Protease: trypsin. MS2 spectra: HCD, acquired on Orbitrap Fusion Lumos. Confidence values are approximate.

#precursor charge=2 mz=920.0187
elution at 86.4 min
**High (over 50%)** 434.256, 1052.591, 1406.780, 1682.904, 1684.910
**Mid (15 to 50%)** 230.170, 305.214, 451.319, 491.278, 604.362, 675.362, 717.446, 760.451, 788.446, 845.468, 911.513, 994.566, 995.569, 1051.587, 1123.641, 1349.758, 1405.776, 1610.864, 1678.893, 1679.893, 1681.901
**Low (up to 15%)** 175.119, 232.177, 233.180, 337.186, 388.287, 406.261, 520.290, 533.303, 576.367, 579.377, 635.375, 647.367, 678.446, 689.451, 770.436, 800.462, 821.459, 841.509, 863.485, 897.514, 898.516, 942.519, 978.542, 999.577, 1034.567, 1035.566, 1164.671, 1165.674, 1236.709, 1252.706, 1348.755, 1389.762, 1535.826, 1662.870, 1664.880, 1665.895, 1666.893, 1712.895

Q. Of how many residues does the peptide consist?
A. 16 residues.

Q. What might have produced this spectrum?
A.
1) (+304.21)-EGPSLGPPPVASALSR - 99%

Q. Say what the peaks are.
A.
175.119 → y1 +R
533.303 → y5
800.462 → y8 +PVA
897.514 → y9 +P
994.566 → y10 +P
1051.587 → y11 +G
1164.671 → y12 +L
1348.755 → y14 +PS
1405.776 → y15 +G
434.256 → b1 +(+304.21)-E
491.278 → b2 +G
675.362 → b4 +PS
788.446 → b5 +L
845.468 → b6 +G
942.519 → b7 +P
1034.567 → y11-NH3
770.436 → b5-H2O
406.261 → a1
647.367 → a4
760.451 → a5
305.214 → tag ion
898.516 → y9 M+1
995.569 → y10 M+1
1035.566 → y11-NH3 M+1
Looks chimeric with: (+304.21)-EGIIPANYVQK(+304.21) [z=2] - y1 451.319, y2 579.377, b3 604.362, y3 678.446, b4 717.446, y4 841.509, b7 999.577, y7 1123.641, b10 1389.762